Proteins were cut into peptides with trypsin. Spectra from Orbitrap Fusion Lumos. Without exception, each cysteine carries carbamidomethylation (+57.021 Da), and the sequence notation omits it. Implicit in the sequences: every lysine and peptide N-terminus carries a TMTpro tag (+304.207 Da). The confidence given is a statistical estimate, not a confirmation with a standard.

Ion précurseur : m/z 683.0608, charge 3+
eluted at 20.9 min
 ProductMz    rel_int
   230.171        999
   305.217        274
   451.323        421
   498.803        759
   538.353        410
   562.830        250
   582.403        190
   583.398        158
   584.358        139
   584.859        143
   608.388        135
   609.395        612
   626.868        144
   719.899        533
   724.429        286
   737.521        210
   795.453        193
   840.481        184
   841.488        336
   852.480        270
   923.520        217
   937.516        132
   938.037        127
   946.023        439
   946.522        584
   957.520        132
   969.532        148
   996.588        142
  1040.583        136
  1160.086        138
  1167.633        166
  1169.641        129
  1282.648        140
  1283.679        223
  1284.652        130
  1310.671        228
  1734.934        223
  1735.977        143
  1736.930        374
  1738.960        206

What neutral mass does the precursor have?
2046.161 Da [(m/z − 1.00728) × 3].

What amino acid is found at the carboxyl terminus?
Lysine, i.e. K.

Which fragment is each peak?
{"whole tag": 305.217, "y1": 451.323, "b4++": 498.803, "y2": 538.353, "b5++": 562.830, "y3": 609.395, "b7++": 626.868, "b9++": 719.899, "y4": 724.429, "b1": 737.521, "y5": 795.453, "y6": 852.480, "y7": 923.520, "b4": 996.588, "y11": 1310.671}

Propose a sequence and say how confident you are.
KGSDQAGADASK (99%)

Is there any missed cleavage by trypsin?
n = 1; after K1.

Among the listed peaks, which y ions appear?
y1, y2, y3, y4, y5, y6, y7 and y11.

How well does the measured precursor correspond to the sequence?
We calculate m/z 683.0582, so the error is +3.8 ppm.

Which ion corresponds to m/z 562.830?
m/z: 562.830 | Ion: b5++ | Description: the first 5 residues (KGSDQ), charge 2+